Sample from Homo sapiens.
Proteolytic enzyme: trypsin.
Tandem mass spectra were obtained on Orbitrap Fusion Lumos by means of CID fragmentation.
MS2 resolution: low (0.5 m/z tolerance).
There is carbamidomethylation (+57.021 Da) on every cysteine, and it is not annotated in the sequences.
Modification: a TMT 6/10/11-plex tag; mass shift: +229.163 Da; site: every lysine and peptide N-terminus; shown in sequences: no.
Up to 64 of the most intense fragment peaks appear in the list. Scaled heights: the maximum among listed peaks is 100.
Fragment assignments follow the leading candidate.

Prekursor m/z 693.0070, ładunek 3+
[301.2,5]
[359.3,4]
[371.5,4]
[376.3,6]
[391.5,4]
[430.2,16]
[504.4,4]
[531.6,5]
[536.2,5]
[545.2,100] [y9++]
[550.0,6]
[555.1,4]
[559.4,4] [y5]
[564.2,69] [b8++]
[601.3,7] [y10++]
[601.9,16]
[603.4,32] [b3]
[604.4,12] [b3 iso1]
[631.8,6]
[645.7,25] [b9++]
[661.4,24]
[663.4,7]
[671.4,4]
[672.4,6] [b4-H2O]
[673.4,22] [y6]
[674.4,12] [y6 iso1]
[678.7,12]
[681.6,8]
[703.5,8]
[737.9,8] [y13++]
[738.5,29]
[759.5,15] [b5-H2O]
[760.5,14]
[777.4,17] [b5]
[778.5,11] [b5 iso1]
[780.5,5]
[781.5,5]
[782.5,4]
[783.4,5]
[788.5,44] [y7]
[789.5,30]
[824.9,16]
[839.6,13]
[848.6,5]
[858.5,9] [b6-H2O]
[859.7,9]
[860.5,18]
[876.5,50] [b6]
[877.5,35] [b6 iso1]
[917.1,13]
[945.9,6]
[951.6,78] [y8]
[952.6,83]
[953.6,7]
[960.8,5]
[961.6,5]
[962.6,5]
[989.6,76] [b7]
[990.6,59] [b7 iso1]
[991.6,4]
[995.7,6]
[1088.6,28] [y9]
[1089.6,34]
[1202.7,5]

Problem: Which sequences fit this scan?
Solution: EEDSSVIHYDNEAIAR
Est. probability: 99%

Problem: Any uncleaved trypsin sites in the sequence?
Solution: Zero missed sites.

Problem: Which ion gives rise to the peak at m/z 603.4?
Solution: m/z 603.4 is identified as b3, representing the first 3 residues (EED), charge 1+.